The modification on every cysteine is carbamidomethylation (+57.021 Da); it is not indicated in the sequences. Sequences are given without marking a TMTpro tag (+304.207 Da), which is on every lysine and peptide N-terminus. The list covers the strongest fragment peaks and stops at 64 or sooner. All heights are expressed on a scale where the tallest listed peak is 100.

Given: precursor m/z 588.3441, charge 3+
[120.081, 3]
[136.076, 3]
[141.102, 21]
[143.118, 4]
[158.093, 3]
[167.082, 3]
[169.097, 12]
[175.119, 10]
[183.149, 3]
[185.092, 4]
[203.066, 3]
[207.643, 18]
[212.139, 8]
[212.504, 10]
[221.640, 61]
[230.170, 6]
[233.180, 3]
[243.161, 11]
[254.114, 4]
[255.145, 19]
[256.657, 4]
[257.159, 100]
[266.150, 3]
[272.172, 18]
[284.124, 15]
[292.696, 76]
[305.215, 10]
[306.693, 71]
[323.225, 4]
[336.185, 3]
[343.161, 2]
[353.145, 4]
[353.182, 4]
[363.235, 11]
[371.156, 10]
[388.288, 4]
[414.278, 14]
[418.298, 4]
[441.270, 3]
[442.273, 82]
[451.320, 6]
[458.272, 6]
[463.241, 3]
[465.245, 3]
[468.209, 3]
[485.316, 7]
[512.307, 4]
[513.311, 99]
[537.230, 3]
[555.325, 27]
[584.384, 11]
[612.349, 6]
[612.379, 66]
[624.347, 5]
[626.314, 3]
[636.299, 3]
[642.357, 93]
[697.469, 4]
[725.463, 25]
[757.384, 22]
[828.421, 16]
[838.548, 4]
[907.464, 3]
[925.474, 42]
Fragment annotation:
b2²⁺ 257.159
b2 513.311
y6 642.357
b1 442.273
b3²⁺ 306.693
b3 612.379
b1²⁺ 221.640
y9 925.474
y5 555.325
b4 725.463
y7 757.384
int(PA-CO) 141.102
y2-NH3 255.145
y2 272.172
y8 828.421
int(PAD) 284.124
a1 414.278
int(PA) 169.097
b4²⁺ 363.235
a3 584.384
int(PADS) 371.156
intact tag 305.215
y1 175.119
a2 485.316
y4 458.272
y6-H2O 624.347
b5 838.548
int(SP) 185.092
a4 697.469
int(SP-H2O) 167.082
y1-NH3 158.093
int(DS) 203.066
y9²⁺ 463.241
y9-H2O 907.464
int(PADSP) 468.209
Possible sequences: {"HAVLLPADSPSVPR": "high, 99%"}
Backbone bonds with an ion: 12 of 13 | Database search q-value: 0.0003 | Taxon: Rattus norvegicus | Observed mass: 1762.010 Da

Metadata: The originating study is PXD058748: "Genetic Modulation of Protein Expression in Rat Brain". The material is from Rattus norvegicus. Digest: trypsin. Instrument: Orbitrap Fusion (fragmentation by HCD).